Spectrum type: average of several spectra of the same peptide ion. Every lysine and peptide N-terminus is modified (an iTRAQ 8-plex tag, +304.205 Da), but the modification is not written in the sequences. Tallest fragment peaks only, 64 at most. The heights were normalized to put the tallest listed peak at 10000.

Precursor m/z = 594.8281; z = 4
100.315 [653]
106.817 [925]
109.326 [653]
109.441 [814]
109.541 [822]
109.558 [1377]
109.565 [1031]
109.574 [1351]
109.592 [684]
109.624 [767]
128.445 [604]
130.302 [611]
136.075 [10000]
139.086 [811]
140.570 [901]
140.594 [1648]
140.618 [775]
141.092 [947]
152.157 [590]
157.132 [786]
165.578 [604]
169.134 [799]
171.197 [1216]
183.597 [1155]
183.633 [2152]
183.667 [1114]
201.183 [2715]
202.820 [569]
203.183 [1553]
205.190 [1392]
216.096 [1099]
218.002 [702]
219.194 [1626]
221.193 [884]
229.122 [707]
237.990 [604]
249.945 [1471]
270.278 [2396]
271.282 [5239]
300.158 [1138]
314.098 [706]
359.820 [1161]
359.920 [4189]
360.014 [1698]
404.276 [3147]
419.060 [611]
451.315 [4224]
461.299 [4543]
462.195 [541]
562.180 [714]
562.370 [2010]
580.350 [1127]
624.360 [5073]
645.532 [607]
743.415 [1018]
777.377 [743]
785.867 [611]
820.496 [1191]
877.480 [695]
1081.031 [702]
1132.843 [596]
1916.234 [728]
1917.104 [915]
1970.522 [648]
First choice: VGYPVNTDALDALYEK (0.90)
PTMs: only the fixed ones; Formula: C94[13C]14H170N24[15N]2O33; Calculated monoisotopic mass: 2375.2834 Da; Bonds covered: 6 of 15; From protein: Dihydrolipoyllysine-residue acetyltransferase component 4 of pyruvate dehydrogenase complex, chloroplastic (LTA2, Q9SQI8); Position in protein: 286-301; Order taken from the database: P4-L13
Peak identities: [(136.075, "immonium Y"), (624.360, "b3"), (461.299, "b2"), (451.315, "y1"), (404.276, "b1"), (300.158, "internal DAL"), (580.350, "y2"), (743.415, "y3")]

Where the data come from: Biological source: Arabidopsis thaliana. Fragmentation method: HCD.